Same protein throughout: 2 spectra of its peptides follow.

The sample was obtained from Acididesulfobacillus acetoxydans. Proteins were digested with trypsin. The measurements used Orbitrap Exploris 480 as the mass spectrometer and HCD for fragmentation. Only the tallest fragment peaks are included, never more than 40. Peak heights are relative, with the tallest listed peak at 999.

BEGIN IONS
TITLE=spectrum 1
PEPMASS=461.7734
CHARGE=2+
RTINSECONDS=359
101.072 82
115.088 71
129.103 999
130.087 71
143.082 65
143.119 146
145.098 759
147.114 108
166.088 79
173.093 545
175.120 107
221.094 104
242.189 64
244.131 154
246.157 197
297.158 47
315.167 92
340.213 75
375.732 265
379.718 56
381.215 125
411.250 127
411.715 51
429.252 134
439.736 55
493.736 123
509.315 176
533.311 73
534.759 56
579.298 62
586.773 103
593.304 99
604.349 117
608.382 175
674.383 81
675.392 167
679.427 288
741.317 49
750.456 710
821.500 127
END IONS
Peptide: TAAAVKYAK
Assignment confidence: 0.99
Fragment ions: {"115.09": "AA-CO internal", "129.10": "y1-H2O+", "130.09": "y1-NH3+", "143.08": "AA internal", "145.10": "a2+", "147.11": "y1+", "173.09": "b2+", "244.13": "b3+", "297.16": "b4-H2O+", "315.17": "b4+", "340.21": "y6++", "375.73": "y7++", "379.72": "b8-H2O++", "381.22": "y3+", "411.25": "y8++", "509.32": "y4+", "608.38": "y5+", "679.43": "y6+", "750.46": "y7+", "821.50": "y8+"}

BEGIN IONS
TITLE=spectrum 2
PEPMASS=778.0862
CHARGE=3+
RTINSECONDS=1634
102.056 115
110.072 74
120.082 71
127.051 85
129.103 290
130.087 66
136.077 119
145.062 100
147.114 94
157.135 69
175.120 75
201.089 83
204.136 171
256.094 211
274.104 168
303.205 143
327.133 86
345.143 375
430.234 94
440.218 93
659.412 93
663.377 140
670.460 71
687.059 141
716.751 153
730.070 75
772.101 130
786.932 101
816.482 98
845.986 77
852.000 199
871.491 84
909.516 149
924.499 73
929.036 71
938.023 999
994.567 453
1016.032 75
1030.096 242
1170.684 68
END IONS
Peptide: GSEALGDATVKLRYPDGSLVVGK
Assignment confidence: 0.90
Fragment ions: {"102.06": "immonium E", "127.05": "b2-H2O+", "129.10": "y1-H2O+", "130.09": "y1-NH3+", "136.08": "immonium Y", "145.06": "b2+", "147.11": "y1+", "201.09": "EA internal", "204.14": "y2+", "256.09": "b3-H2O+", "274.10": "b3+", "303.21": "y3+", "327.13": "b4-H2O+", "345.14": "b4+", "440.22": "b5-H2O+", "659.41": "y7+", "687.06": "y20+++", "730.07": "y21+++", "816.48": "y15++", "852.00": "y16++", "871.49": "y9+", "909.52": "y17++", "938.02": "y18++", "994.57": "y19++", "1030.10": "y20++"}

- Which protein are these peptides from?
  2-isopropylmalate synthase (leuA, A0A8S0XXB5).

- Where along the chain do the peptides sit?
  TAAAVKYAK (121-129), GSEALGDATVKLRYPDGSLVVGK (454-476).

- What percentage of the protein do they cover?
  Of 505 residues, they cover 32 (6%).